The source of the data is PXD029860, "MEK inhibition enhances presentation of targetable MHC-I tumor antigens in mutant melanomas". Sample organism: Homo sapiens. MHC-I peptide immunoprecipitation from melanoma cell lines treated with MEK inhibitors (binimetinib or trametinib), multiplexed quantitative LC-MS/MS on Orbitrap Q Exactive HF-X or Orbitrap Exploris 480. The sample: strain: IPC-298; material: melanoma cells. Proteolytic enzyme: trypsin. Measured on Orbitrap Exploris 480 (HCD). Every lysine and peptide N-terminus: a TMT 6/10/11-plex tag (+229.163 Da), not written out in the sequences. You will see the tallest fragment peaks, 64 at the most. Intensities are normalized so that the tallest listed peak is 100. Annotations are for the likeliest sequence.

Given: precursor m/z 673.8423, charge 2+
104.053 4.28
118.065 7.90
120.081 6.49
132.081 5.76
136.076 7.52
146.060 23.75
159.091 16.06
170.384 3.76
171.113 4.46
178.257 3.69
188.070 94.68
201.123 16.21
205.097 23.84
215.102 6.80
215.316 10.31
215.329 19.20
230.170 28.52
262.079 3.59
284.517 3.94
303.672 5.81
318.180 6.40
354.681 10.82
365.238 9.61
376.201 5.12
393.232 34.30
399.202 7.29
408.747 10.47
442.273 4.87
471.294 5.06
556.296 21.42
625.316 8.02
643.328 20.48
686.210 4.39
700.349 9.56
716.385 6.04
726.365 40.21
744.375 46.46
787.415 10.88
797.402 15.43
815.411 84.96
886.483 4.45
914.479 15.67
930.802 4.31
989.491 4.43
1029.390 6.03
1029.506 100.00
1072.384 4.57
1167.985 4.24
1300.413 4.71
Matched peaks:
205.097	y1
318.180	y2
393.232	b1
556.296	b2
643.328	b3
744.375	b4
815.411	b5
914.479	b6
1029.506	b7
625.316	b3-H2O
726.365	b4-H2O
797.402	b5-H2O
365.238	a1
716.385	a4
787.415	a5
886.483	a6
171.113	AV internal
215.102	VD internal
136.076	Imm-Y
159.091	Imm-W
230.170	whole tag
Plausible peptides: {"YYSTAVDIW": "99%"}
Modified residues: only the fixed ones | Chemical formula: C62[13C]4H92N11[15N]O18 | Calculated mass: 1345.6757 Da | Bonds covered: 8 of 8 | Protein: Cyclin-dependent kinase 2 (CDK2, P24941) | Taxon: Homo sapiens